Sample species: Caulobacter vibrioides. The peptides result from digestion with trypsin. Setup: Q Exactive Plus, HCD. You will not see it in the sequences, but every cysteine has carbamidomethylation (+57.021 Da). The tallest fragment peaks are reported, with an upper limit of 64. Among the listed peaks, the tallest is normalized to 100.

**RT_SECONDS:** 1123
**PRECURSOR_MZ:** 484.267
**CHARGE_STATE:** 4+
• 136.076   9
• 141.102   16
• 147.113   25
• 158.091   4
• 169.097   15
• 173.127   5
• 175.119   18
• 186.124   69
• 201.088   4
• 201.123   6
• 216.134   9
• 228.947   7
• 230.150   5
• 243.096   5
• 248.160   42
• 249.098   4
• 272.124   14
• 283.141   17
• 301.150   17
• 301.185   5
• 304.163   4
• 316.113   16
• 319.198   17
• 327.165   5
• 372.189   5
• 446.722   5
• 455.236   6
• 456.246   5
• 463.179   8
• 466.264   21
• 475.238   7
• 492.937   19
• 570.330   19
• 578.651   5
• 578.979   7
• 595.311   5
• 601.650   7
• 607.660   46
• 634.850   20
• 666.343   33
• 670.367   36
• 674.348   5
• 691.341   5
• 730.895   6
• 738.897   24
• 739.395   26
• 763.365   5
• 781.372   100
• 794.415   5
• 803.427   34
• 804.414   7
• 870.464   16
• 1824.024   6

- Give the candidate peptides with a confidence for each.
    LSKEHAELRPVAEAVER: very high

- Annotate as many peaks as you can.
  158.09 [y1-NH3], 173.13 [a2], 175.12 [y1], 201.12 [b2], 272.12 [AEA internal], 304.16 [y2], 492.94 [y13^3], 570.33 [y10^2], 578.65 [y15^3], 595.31 [b5], 607.66 [y16^3], 634.85 [y11^2], 670.37 [y12^2], 674.35 [y6], 730.90 [b13^2], 738.90 [y13^2], 739.40 [y13^2 iso1], 794.42 [y14-H2O^2], 803.43 [y14^2], 870.46 [y8]

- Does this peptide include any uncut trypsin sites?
  The number of missed sites is 1: after K3.

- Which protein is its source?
  Peptide chain release factor 1 (prfA, Q9A9V5), residues 34 to 50.